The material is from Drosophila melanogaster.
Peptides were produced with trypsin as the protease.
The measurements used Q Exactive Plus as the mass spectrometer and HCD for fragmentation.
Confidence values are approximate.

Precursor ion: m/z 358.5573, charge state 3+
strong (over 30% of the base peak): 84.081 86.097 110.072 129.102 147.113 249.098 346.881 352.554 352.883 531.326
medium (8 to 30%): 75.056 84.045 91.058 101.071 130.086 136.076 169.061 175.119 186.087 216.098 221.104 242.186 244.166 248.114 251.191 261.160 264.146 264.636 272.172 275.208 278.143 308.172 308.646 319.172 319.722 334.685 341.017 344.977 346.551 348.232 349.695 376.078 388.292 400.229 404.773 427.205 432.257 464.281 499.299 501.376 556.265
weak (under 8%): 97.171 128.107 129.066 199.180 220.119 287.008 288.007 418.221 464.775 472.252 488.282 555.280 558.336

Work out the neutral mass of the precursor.
1072.650 Da; that is (m/z − 1.00728) times 3.

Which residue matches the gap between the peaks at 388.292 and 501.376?
For a gap of 113.084, the match is leucine or isoleucine (L/I), with residue mass 113.084.

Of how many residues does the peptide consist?
Its length is 9 residues.

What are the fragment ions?
mz,ion
84.045,Q-17 immonium
84.081,K-17 immonium
86.097,L/I immonium
101.071,a1
110.072,H immonium
129.102,y1-18
130.086,y1-17
147.113,y1
248.114,b2-18
249.098,b2-17
251.191,y4^2
275.208,y2
278.143,b5-18^2
308.172,int HLG
319.722,y5^2
334.685,b6-18^2
348.232,y6^2
352.554,parent-18^3
352.883,parent-17^3
388.292,y3
400.229,b7^2
404.773,y7^2
418.221,b4-18
464.281,b8^2
501.376,y4
555.280,b5-18
556.265,b5-17

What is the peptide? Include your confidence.
* QHLGHLIKK, firm

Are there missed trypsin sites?
Yes, 1; the enzyme did not cut after K8.